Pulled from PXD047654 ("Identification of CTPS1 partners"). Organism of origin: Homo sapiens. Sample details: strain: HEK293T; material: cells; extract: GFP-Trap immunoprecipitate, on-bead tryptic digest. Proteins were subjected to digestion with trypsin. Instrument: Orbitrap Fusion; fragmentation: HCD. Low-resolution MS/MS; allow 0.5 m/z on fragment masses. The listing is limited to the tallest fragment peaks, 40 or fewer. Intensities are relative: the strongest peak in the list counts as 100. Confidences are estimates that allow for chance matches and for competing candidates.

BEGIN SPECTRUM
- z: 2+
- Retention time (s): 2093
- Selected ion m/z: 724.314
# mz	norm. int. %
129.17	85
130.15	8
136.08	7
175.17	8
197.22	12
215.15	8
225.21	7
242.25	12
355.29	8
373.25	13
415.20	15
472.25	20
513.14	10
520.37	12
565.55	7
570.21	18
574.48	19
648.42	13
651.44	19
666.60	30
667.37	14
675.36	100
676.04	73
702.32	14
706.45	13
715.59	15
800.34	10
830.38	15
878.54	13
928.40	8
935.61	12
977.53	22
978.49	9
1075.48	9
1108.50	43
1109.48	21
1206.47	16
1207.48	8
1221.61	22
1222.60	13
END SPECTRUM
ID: KLMFKTEGPDS[Phospho]D
Estimated probability: 95%
Also possible: none
Mods: phosphorylation on S11
Monoisotopic mass: 1446.6102 Da
Matched intensity: 67%
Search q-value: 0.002
Source protein: Cellular tumor antigen p53 (TP53, P04637)
Species: Homo sapiens
Measured neutral mass: 1446.613 Da
Fragment annotation: b2-NH3 225.21, b2 242.25, b3-H2O 355.29, b3 373.25, y4-H3PO4 415.20, y5-H3PO4 472.25, y4 513.14, b4 520.37, b10-H2O^2+ 565.55, y5 570.21, b10^2+ 574.48, b5 648.42, y11-H2O^2+ 651.44, precursor-H3PO4^2+ 675.36, y7-H3PO4 702.32, precursor-H2O^2+ 715.59, y7 800.34, y8-H3PO4 830.38, b7 878.54, y8 928.40, b8 935.61, y9-H3PO4 977.53, y9-H3PO4 iso1 978.49, y9 1075.48, y10-H3PO4 1108.50, y10-H3PO4 iso1 1109.48, y10 1206.47, y10 iso1 1207.48, y11-H3PO4 1221.61, y11-H3PO4 iso1 1222.60